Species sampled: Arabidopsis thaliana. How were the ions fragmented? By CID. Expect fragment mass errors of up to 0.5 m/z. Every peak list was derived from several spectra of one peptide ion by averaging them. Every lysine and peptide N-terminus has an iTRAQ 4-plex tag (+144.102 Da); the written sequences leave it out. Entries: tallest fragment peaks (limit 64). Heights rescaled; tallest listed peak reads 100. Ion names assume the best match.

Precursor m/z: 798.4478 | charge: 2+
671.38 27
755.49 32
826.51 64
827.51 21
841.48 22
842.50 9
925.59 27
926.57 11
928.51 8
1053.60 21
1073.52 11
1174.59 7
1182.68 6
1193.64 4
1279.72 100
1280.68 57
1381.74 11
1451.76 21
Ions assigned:
671.38	b5
755.49	y5
826.51	y6
827.51	y6 iso1
841.48	b7
842.50	b7 iso1
925.59	y7
926.57	y7 iso1
928.51	b8
1053.60	y8
1073.52	b9-H2O
1174.59	b10-H2O
1182.68	y9
1279.72	y10
1280.68	y10 iso1
Leading candidate: ATPEQVASYTLK
Estimated confidence: 99%
PTMs: only the fixed ones
Matched intensity: 92%
Backbone bonds with an ion: 7 of 11
Protein match: Fructose-bisphosphate aldolase 1, chloroplastic (FBA1, Q9SJU4)
Organism: Arabidopsis thaliana
Order taken from the database: A1-T2, Y9-K12